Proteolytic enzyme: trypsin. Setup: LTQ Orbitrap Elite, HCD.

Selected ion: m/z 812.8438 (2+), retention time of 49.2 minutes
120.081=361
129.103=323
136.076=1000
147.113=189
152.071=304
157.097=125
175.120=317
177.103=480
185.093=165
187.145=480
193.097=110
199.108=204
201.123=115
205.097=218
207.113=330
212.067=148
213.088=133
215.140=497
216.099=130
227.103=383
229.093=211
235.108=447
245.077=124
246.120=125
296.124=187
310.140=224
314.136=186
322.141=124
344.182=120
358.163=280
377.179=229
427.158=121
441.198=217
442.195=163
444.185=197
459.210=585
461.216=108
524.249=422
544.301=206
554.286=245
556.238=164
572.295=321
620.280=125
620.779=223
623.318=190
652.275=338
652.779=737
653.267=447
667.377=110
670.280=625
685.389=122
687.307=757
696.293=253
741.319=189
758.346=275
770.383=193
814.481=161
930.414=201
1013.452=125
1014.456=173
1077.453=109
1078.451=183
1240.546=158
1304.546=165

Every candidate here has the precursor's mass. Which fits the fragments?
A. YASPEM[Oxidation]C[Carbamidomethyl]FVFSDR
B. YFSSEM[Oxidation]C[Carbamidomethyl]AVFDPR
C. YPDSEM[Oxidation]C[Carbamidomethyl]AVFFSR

A. b and y ion matches: 10 for A, 1 for B and 1 for C.

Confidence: 0.99
Identified fragments:
y1+ +R 175.120
y3+ +SD 377.179
y4+ +F 524.249
y5+ +V 623.318
y6+ +F 770.383
y7+ +C[Carbamidomethyl] 930.414
y8+ +M[Oxidation] 1077.453
y10++ +PE 652.275
b2+ +YA 235.108
b3+ +S 322.141
y8-CH4SO+ 1013.452
y10-CH4SO++ 620.280
a2+ 207.113
internal-SPE-H2O 296.124
internal-SPE 314.136
immonium F 120.081
immonium Y 136.076